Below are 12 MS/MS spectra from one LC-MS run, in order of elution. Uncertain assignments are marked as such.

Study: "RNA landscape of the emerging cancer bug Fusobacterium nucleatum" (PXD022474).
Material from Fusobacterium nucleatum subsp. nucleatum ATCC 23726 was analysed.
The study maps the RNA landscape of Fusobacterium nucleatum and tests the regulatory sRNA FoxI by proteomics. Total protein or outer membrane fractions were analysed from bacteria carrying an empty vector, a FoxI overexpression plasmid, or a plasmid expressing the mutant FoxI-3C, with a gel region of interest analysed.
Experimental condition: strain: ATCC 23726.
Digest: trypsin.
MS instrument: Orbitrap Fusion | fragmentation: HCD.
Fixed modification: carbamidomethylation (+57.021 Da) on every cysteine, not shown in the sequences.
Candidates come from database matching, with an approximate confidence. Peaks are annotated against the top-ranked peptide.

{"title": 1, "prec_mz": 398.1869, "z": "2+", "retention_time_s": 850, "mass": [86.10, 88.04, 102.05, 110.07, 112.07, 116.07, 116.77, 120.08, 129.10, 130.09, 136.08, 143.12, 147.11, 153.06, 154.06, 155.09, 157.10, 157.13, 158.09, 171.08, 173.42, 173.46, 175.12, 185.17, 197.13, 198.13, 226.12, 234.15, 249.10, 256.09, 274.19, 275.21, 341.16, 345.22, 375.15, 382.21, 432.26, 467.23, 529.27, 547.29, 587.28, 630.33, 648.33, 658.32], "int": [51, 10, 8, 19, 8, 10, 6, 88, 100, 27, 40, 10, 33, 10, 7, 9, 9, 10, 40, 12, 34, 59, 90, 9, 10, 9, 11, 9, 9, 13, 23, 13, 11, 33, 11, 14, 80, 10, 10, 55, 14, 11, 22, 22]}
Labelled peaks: y1 +R = 175.12, y2 +V = 274.19, y3 +A = 345.22, y4 +S = 432.26, y5 +D = 547.29, y6 +T = 648.33, y1-NH3 = 158.09, y5-H2O = 529.27, y6-H2O = 630.33, TDSA internal = 375.15, immonium D = 88.04
Likeliest peptide: M(ox)TDSAVR
Estimated confidence: almost certain
Monoisotopic mass: 794.3593 Da; Backbone bonds with an ion: 6 of 6; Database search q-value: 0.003; Termini: one end was not made by the enzyme

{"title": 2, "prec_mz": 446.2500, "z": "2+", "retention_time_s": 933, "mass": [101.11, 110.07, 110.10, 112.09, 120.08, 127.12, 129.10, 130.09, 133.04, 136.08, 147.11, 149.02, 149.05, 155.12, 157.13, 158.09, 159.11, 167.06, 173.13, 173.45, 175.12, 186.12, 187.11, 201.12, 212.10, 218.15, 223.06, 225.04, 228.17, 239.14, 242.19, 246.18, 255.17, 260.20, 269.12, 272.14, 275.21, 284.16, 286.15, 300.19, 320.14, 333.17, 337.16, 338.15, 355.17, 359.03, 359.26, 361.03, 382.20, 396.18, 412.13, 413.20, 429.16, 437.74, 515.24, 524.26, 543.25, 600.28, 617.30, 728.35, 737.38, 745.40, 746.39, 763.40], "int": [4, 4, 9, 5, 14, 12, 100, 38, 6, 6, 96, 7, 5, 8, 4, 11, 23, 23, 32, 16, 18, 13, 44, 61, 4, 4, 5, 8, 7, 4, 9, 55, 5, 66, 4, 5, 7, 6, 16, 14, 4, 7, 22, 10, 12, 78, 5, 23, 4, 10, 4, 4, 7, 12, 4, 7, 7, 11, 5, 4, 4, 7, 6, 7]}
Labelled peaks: y1 +K = 147.11, y2 +K = 275.21, y6 = 737.38, b1 +(+26)-K = 155.12, b2 +E = 284.16, b3 +E = 413.20, b5 +FG = 617.30, b6 +K = 745.40, y1-H2O = 129.10, y1-NH3 = 130.09, b3-NH3 = 396.18, b4-NH3 = 543.25, b5-NH3 = 600.28, b6-NH3 = 728.35, a1 = 127.12, prec-NH3++ = 437.74, immonium K = 101.11, immonium F = 120.08
Likeliest peptide: (+26)-KEEFGKK
Estimated confidence: highly likely
Monoisotopic mass: 890.4862 Da; Backbone bonds with an ion: 5 of 6; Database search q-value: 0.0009; Organism: Fusobacterium nucleatum

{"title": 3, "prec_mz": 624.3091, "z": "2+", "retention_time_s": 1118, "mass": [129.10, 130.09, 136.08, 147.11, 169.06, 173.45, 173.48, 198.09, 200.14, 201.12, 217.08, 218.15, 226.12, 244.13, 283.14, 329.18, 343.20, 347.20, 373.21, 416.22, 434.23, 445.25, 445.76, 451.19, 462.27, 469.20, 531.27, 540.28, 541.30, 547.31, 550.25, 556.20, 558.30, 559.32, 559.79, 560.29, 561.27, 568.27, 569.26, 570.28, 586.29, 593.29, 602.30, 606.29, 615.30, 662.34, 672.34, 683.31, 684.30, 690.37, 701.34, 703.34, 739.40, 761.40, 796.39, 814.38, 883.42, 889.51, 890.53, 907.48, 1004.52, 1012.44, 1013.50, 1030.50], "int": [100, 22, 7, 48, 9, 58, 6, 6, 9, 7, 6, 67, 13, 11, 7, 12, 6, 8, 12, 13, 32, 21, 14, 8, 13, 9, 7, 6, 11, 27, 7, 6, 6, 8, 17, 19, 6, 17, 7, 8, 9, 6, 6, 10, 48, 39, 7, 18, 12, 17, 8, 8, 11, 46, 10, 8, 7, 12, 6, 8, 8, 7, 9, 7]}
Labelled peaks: y1 +K = 147.11, y2 +A = 218.15, y3 +E = 347.20, y4 +S = 434.23, y5 +I = 547.31, y6 +D = 662.34, y7 +V = 761.40, y8 +K = 889.51, y8++ = 445.25, y9 +N(deam) = 1004.52, y10++ +G = 531.27, y11++ +G = 559.79, b6 = 586.29, b8 +DI = 814.38, y1-H2O = 129.10, y1-NH3 = 130.09, y2-H2O = 200.14, y2-NH3 = 201.12, y3-H2O = 329.18, b2-H2O = 169.06, b5-H2O = 469.20, b6-H2O = 568.27, b6-NH3 = 569.26, b7-H2O = 683.31, b8-H2O = 796.39, b9-H2O = 883.42, prec-H2O++ = 615.30, SE internal = 217.08, N(deam)K internal = 244.13, N(deam)KV internal = 343.20, y11++ isotope = 560.29
Likeliest peptide: EGGN(deam)KVDISEAK
Estimated confidence: almost certain
Monoisotopic mass: 1246.6041 Da; Backbone bonds with an ion: 11 of 11; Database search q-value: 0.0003; Organism: Fusobacterium nucleatum

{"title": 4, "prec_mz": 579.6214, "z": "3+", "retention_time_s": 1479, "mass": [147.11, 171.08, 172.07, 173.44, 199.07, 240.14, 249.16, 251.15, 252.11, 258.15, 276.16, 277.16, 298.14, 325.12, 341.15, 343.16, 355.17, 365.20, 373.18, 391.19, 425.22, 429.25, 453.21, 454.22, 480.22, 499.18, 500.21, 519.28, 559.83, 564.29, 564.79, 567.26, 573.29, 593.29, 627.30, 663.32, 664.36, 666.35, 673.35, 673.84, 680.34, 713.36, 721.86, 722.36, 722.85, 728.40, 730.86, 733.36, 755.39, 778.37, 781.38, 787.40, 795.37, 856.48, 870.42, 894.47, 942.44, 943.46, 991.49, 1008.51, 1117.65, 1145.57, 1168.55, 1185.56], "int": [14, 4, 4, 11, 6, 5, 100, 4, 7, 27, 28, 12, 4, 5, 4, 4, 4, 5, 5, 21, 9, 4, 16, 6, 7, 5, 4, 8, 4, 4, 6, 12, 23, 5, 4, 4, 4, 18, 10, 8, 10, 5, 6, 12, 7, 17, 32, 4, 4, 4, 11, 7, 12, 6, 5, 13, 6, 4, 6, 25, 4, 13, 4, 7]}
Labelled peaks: y1 +K = 147.11, y2 +E = 276.16, y3 +D = 391.19, y4 +K = 519.28, y5 +F = 666.35, y6 +D = 781.38, y7 +L = 894.47, y8 +N = 1008.51, y9 +H = 1145.57, y9++ = 573.29, y11++ +SI = 673.35, y12++ +N(deam) = 730.86, y13++ +I = 787.40, b2 +YI = 277.16, b11++ = 673.84, y2-H2O = 258.15, y3-H2O = 373.18, y8-NH3 = 991.49, y9-H2O++ = 564.29, y12-H2O++ = 721.86, b12-H2O++ = 722.36, b12-NH3++ = 722.85, a2 = 249.16, IH internal = 251.15, HN internal = 252.11, NLD internal = 343.16, IHN internal = 365.20, N(deam)SIH internal = 453.21, HNLD internal = 480.22, y9-H2O++ isotope = 564.79
Likeliest peptide: YIN(deam)SIHNLDFKDEK
Estimated confidence: almost certain
Monoisotopic mass: 1735.8417 Da; Backbone bonds with an ion: 12 of 13; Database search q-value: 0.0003; Organism: Fusobacterium nucleatum

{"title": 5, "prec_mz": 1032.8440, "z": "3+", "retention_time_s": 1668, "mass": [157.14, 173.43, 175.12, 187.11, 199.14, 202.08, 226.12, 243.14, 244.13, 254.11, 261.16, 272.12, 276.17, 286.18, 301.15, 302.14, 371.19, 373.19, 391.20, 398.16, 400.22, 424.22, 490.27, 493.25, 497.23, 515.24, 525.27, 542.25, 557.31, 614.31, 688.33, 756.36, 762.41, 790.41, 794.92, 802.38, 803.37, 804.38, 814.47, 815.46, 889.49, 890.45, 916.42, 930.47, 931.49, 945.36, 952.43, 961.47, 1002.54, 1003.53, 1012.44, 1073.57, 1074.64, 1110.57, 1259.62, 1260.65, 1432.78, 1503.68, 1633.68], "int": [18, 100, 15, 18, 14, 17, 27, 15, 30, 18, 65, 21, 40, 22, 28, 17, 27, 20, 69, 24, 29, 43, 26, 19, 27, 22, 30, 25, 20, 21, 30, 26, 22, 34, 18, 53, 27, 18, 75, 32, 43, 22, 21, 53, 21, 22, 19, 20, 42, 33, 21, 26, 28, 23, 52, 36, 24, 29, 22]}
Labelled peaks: y2 +NK = 261.16, y3 +Y = 424.22, y4 +T = 525.27, y5 +Y = 688.33, y6 +N = 802.38, y7 +K = 930.47, y10 +SEL = 1259.62, y12 +ED = 1503.68, b2 +FK = 276.17, b3 +D = 391.20, b4 +V = 490.27, b7 +NSV = 790.41, b8 +V = 889.49, y2-NH3 = 244.13, y16-H2O++ = 952.43, b3-H2O = 373.19, SVV internal = 286.18, VNS internal = 301.15, VNSV internal = 400.22
Likeliest peptide: FKDVNSVVLATSTTEEDSELKNYTYNK with an M+1 precursor
Estimated confidence: almost certain
Monoisotopic mass: 3094.4983 Da; Backbone bonds with an ion: 13 of 26; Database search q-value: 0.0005; Organism: Fusobacterium nucleatum

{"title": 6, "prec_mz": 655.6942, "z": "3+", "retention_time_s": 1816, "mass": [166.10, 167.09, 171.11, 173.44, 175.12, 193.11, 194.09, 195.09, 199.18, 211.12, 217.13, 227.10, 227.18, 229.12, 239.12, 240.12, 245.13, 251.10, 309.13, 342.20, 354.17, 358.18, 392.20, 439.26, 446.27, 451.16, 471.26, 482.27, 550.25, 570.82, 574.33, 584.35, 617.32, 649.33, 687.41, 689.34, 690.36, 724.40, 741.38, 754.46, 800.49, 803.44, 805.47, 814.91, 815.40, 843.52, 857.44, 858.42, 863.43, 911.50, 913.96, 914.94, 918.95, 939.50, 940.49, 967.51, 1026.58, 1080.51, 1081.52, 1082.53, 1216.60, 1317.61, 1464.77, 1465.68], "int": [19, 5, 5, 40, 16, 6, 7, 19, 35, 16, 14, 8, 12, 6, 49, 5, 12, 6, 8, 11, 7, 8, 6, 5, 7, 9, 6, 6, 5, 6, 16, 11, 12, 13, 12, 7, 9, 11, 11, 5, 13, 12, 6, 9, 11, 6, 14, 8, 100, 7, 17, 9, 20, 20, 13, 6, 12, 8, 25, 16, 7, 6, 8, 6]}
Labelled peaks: none made
Likeliest peptide: unassigned

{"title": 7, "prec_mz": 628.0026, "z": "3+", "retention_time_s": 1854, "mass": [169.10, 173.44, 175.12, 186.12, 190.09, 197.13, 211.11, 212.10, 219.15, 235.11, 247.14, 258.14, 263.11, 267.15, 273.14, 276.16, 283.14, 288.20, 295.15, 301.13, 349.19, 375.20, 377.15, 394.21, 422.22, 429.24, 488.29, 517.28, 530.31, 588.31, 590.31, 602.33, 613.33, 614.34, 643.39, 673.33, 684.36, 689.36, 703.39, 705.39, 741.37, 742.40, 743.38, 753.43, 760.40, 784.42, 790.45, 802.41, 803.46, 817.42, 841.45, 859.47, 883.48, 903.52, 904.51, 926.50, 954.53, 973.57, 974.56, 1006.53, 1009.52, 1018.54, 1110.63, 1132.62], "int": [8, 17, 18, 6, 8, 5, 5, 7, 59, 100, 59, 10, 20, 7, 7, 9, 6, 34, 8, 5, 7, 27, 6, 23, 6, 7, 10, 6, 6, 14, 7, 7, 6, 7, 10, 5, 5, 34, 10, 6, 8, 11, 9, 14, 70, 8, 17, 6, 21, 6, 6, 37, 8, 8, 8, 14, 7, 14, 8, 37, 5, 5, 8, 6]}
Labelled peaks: y2 +EK = 276.16, y7 = 803.46, y9 +GL = 973.57, y10 +H = 1110.63, y14++ = 753.43, b2 +M(diox)V = 263.11, b3 +N = 377.15, y2-H2O = 258.14, a2 = 235.11, NPA internal = 283.14
Likeliest peptide: M(diox)VNPAINHGLPAFLVEK
Estimated confidence: less likely

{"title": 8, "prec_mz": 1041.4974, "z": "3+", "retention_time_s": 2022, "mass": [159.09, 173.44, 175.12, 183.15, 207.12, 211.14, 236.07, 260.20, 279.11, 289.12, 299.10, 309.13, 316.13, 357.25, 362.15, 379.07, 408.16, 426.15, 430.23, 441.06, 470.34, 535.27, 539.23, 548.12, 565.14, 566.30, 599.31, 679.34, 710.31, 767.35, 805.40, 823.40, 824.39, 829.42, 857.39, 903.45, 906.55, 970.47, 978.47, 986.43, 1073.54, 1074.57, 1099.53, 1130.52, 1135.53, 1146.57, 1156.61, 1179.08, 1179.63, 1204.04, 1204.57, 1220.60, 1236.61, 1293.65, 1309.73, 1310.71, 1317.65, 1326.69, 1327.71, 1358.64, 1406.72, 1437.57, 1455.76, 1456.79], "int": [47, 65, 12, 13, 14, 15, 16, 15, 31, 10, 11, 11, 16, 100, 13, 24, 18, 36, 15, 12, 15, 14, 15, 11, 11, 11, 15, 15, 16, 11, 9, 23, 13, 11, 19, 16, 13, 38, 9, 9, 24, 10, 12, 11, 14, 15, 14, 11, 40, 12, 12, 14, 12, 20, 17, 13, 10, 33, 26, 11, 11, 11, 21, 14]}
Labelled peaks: y1 +R = 175.12, y8 = 903.45, y10 +GI = 1073.54, y11 +M(ox) = 1220.60, y12++ +H = 679.34, y17++ = 978.47, b3 +(ac)-DHM = 426.15, b4 +I = 539.23, b6 +LD = 767.35, y11-CH4SO = 1156.61, y12-CH4SO = 1293.65
Likeliest peptide: (ac)-DHMILDALTDAYHNIHM(ox)GITAENIAER
Estimated confidence: less likely

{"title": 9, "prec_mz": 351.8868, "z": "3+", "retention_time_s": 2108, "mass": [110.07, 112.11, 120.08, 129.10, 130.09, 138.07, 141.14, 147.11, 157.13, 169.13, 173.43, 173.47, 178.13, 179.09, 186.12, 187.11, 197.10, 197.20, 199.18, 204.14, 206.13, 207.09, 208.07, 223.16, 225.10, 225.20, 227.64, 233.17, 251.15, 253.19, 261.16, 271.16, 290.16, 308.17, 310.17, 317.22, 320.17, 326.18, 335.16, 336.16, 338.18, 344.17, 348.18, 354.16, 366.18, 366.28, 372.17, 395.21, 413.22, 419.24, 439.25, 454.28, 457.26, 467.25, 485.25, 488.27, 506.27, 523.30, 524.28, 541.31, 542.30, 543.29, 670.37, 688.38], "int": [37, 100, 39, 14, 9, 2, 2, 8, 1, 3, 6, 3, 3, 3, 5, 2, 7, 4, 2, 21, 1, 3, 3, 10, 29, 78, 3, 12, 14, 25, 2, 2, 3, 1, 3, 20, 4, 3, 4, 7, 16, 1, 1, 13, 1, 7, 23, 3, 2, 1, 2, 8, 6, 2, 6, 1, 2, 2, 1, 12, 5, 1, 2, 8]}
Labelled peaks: y1 +K = 147.11, y2 +G = 204.14, y3 +L = 317.22, y4 +H = 454.28, y4++ = 227.64, y5 +S = 541.31, y5++ = 271.16, y6 +F = 688.38, b2 +(+26)-LI = 253.19, b3 +L = 366.28, y1-H2O = 129.10, y1-NH3 = 130.09, y2-H2O = 186.12, y2-NH3 = 187.11, y5-H2O = 523.30, y5-NH3 = 524.28, y6-H2O = 670.37, a1 = 112.11, a2 = 225.20, SH-CO internal = 197.10, SH-H2O internal = 207.09, HL-CO internal = 223.16, SH internal = 225.10, LF-CO internal = 233.17, HL internal = 251.15, LF internal = 261.16, HLG internal = 308.17, SHL-H2O internal = 320.17, SHL internal = 338.18, FSH-H2O internal = 354.16, FSH internal = 372.17, SHLG internal = 395.21, LFSH internal = 485.25, immonium H = 110.07, immonium F = 120.08
Likeliest peptide: (+26)-LILFSHLGK
Estimated confidence: highly likely
Monoisotopic mass: 1052.6383 Da; Backbone bonds with an ion: 7 of 8; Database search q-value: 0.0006; Organism: Fusobacterium nucleatum

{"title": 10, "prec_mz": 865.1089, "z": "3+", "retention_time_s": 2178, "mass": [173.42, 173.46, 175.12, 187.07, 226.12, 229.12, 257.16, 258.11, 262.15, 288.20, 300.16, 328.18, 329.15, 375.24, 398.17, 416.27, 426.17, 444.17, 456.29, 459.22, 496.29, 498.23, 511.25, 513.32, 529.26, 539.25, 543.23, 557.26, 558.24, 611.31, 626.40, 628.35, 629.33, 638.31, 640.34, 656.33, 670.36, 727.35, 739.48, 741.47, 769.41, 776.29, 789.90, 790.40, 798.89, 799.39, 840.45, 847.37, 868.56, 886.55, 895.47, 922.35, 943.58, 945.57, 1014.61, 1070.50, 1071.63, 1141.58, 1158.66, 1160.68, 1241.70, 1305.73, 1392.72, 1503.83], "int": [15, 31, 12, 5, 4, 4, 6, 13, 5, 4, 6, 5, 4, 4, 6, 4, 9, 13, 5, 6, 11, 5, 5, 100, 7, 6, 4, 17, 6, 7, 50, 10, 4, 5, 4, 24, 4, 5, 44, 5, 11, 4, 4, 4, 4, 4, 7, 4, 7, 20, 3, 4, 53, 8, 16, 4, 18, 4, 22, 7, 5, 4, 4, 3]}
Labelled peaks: y1 +R = 175.12, y2 +I = 288.20, b3 +AGE = 258.11, b4 +A = 329.15, b5 +D = 444.17, b6 +L = 557.26, b7 +V = 656.33, b8 +I = 769.41, b9 +A = 840.45, b5-H2O = 426.17, b6-H2O = 539.25, b7-H2O = 638.31, a6 = 529.26
Likeliest peptide: AGEADLVIAGGTESMSGAGFILPGTIR with an M+3 precursor
Estimated confidence: highly likely
Monoisotopic mass: 2589.3109 Da; Backbone bonds with an ion: 9 of 26; Organism: Fusobacterium nucleatum

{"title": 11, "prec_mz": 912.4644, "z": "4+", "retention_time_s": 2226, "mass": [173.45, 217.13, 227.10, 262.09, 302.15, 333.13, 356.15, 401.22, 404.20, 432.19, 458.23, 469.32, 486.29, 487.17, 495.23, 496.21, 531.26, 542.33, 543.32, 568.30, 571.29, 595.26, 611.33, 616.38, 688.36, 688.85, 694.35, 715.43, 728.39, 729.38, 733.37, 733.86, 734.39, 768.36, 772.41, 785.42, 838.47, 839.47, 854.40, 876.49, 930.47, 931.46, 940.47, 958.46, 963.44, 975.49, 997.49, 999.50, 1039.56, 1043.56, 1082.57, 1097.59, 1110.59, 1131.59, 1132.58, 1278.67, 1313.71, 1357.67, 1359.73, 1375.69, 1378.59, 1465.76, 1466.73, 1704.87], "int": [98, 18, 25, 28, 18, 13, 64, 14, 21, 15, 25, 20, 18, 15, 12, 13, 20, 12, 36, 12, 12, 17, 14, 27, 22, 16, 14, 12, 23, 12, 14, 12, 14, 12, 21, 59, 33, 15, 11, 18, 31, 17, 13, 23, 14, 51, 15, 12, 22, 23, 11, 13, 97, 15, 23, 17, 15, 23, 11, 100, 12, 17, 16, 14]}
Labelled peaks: y4 = 486.29, y5 +G = 543.32, y7 +GQ = 728.39, y8 +G = 785.42, y9 +W(kyn) = 975.49, y11 +GV = 1131.59, y13 +PF = 1375.69, y13++ = 688.36, b6 = 616.38, b8 +PY = 876.49, b9 +Y = 1039.56, b10 +A = 1110.59, b13 +PEE = 1465.76, b13++ = 733.37, y9-NH3 = 958.46, y13-H2O = 1357.67, y14-NH3++ = 729.38, GGM(ox) internal = 262.09, PFG internal = 302.15, PEE internal = 356.15, PEEIV internal = 568.30
Likeliest peptide: KAVGIFPYYAPEEIVYAGGM(ox)VPFGVW(kyn)GGQGPIEK
Estimated confidence: about even

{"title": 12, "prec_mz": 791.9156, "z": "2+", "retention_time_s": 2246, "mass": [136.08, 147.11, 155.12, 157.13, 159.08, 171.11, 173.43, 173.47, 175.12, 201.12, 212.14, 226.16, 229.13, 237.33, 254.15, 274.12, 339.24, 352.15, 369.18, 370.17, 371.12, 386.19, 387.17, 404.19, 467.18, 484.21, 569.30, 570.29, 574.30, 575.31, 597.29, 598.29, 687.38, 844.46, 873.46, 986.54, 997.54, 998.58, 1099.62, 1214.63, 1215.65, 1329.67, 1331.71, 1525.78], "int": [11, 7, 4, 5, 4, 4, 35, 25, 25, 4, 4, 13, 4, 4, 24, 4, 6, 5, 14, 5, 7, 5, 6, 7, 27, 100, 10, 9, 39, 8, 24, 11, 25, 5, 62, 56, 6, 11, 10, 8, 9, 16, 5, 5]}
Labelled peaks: y1 +R = 175.12, y3 +ND = 404.19, y5 +GI = 574.30, y6 +I = 687.38, y7 +W = 873.46, y8 +I = 986.54, y9 +I = 1099.62, y11 +DD = 1329.67, b2 +(+26)-IN = 254.15, b3 +D = 369.18, b4 +D = 484.21, b5 +I = 597.29, b3-NH3 = 352.15, b4-NH3 = 467.18, a2 = 226.16, a5 = 569.30, IG internal = 171.11
Likeliest peptide: (+26)-INDDIIWIGINDR
Estimated confidence: highly likely
Monoisotopic mass: 1581.8151 Da; Backbone bonds with an ion: 9 of 12; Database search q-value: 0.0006; Organism: Fusobacterium nucleatum